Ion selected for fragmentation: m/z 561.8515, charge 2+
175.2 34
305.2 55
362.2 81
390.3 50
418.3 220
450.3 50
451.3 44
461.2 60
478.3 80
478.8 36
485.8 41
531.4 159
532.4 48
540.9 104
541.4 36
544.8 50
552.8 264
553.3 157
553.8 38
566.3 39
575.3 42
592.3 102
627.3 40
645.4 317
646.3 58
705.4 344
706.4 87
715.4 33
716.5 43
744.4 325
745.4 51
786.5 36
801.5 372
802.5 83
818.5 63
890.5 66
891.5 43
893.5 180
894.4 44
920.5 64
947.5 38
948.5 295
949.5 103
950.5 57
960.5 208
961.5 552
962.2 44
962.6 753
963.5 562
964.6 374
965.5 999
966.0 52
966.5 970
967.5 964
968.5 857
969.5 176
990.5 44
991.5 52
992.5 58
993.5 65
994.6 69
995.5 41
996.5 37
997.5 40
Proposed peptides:
  [+304.2071]-LLNVGFR (high)
Modified residues: a TMTpro tag on the N-terminus
Chemical formula: C46[13C]7H88N12[15N]2O12
Calculated mass: 1121.6882 Da
Error: +0.2 ppm
Matched intensity: 29%
Bond coverage: 6 of 6
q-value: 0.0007
Observed mass: 1121.688 Da
Residues the ladder does not order: none
Annotation: b5 801.5 | y6 705.4 | b4 744.4 | b3 645.4 | b6 948.5 | parent-H2O^2+ 552.8 | b1 418.3 | b2 531.4 | b6 M+1 949.5 | y5 592.3 | y6 M+1 706.4 | b5 M+1 802.5 | y3-NH3 362.2 | y4 478.3 | a6 920.5 | y4-NH3 461.2 | b3 M+1 646.3 | y2-NH3 305.2 | b4 M+1 745.4 | a1 390.3 | b2 M+1 532.4 | a4 716.5 | y5-NH3 575.3 | b3-H2O 627.3 | y1 175.2

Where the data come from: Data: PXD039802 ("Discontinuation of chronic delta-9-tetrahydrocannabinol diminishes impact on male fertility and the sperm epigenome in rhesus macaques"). Material from Macaca mulatta was analysed. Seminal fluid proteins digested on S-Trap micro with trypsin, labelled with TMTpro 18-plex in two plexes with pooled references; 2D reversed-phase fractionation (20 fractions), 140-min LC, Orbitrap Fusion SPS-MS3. Conditions of this sample: run type: fraction series; material: seminal fluid; mixed conditions: pre-THC, moderate THC, heavy THC and post-discontinuation samples plus pooled reference. Proteins were subjected to digestion with trypsin. Analysis was carried out on Orbitrap Fusion. Fragment tolerance: 0.5 m/z.